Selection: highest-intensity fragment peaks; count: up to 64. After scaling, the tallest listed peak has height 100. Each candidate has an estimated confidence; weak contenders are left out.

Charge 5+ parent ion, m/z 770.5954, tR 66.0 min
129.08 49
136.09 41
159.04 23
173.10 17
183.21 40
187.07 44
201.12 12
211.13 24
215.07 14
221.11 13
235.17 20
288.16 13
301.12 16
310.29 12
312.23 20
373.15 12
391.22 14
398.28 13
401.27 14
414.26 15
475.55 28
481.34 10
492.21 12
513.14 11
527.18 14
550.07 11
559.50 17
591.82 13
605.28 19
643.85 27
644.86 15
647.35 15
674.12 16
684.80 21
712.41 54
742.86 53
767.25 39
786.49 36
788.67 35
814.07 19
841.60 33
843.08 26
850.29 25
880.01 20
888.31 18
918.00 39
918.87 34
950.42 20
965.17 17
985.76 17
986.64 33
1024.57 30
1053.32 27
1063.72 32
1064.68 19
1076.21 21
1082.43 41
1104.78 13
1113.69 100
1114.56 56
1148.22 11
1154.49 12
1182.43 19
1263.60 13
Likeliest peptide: KYVTLSSNGFLLYHPSINDYIHSTHGKEMDLLR (very strong)
Mods: none; Chemical formula: C174H266N46O51S; Calculated monoisotopic mass: 3847.9356 Da; Precursor error: +1.3 ppm; Bond coverage: 16 of 32; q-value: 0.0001
Assignments: 136.09 -> imm Y | 201.12 -> y3^2 | 288.16 -> y2 | 373.15 -> b3-18 | 391.22 -> b3 | 401.27 -> y3 | 481.34 -> y8^2 | 492.21 -> b4 | 605.28 -> b5 | 643.85 -> y16^3 or y11^2 | 647.35 -> y5 | 712.41 -> y12^2 | 742.86 -> y19^3 | 767.25 -> prec-18^5 | 788.67 -> y20^3 | 843.08 -> y21^3 | 918.00 -> b24^3 | 950.42 -> b9 | 965.17 -> y16^2 | 986.64 -> y25^3 | 1053.32 -> y27^3 | 1082.43 -> y28^3 | 1113.69 -> y19^2 | 1263.60 -> y21^2

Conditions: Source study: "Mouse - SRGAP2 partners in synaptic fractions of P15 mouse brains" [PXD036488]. Sample organism: Mus musculus. Recorded for this sample: strain: Swiss; material: brain synaptic membrane fraction; time: postnatal day 15; extract: co-immunoprecipitation, on-bead tryptic digest. Proteolysis: trypsin. Recorded with HCD fragmentation (instrument: Orbitrap Fusion). Fragment tolerance: 0.5 m/z.